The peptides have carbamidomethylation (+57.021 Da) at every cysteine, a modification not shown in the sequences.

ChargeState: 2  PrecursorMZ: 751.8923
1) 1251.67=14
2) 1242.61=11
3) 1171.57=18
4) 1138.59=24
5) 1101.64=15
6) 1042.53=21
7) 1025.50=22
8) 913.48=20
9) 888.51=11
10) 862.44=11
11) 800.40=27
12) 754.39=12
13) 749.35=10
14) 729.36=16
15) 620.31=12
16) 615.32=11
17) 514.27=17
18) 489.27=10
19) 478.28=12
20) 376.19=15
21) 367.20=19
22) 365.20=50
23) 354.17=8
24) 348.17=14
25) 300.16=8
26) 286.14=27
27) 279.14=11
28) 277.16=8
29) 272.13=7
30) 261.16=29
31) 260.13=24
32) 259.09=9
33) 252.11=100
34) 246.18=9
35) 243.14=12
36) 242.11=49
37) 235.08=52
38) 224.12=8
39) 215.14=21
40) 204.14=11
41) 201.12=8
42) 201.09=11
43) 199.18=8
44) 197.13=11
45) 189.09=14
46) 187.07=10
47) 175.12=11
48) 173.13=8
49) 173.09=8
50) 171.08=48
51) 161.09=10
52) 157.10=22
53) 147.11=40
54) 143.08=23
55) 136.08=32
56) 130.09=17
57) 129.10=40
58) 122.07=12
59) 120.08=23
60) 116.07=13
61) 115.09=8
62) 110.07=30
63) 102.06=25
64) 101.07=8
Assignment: NHLLYLEMLDGGK
Confidence in the match: 0.99
Mods: none | Chemical formula: C67H107N17O20S | Monoisotopic mass: 1501.7599 Da | Mass error: +6.7 ppm | Backbone bonds with an ion: 11 of 12 | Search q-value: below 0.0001 | Organism: Candida albicans
Peak identities:
102.06 Imm-E
110.07 Imm-H
129.10 y(1)-H2O
130.09 y(1)-NH3
136.08 Imm-Y
147.11 y(1)
204.14 y(2)
215.14 internal LE-CO
224.12 a(2)
235.08 b(2)-NH3
243.14 internal LE
252.11 b(2)
261.16 y(3)
277.16 internal LY
286.14 internal LDG
348.17 b(3)-NH3
365.20 b(3)
376.19 y(4)
478.28 b(4)
489.27 y(5)
620.31 y(6)
749.35 y(7)
862.44 y(8)
1025.50 y(9)
1138.59 y(10)
1251.67 y(11)
Apparently also in the isolation window: STAAEELANTFGYK (2+), giving b(2) 189.09, b(3) 260.13, y(3) 367.20, y(4) 514.27, y(5) 615.32, y(6) 729.36, y(7) 800.40, y(8) 913.48, y(9) 1042.53, y(10) 1171.57, y(11) 1242.61

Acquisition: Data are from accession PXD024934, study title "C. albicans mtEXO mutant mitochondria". Sample species: Candida albicans. Recorded for this sample: material: isolated mitochondria; extract: FASP trypsin digest. Peptides were produced with trypsin as the protease. MS instrument: LTQ Orbitrap Elite | fragmentation: HCD.